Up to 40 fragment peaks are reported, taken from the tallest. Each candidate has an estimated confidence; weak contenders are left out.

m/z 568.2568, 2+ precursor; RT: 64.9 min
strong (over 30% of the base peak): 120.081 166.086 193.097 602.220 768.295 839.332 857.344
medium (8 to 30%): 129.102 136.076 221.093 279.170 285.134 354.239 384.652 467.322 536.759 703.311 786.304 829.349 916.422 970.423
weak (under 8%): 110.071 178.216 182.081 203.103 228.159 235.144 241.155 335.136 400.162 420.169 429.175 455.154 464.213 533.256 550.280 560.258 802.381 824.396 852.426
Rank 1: FHDSDPSALF [very strong]
Chemical formula: C52H70N12O17 | Calculated mass: 1134.4982 Da | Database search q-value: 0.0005
Matched peaks:
Imm-H	110.071
Imm-F	120.081
y1	166.086
y2	279.170
b2	285.134
b7-H2O^2+	384.652
b3	400.162
b8-H2O^2+	420.169
b8^2+	429.175
HDSD internal	455.154
b5	602.220
b7-H2O	768.295
b7	786.304
a8	829.349
b8-H2O	839.332
b8	857.344
b9	970.423
Apparently also in the isolation window: GYNVKFDM[Oxidation]F, 2+, precursor 568.76. Ions: b2 221.093, b3 335.136, y5 703.311, y6 802.381, b7 824.396, y7 916.422

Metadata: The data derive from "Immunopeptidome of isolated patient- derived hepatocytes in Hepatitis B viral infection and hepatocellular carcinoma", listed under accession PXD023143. Material from Homo sapiens was analysed. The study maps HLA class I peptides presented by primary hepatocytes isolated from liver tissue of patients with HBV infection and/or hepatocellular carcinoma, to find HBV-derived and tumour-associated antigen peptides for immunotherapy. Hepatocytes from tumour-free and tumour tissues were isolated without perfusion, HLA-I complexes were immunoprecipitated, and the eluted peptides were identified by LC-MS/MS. The sample: extract: HLA-I bound peptides (immunoprecipitation). Protease: none. Fragment spectra were generated by HCD and measured on Orbitrap Fusion Lumos.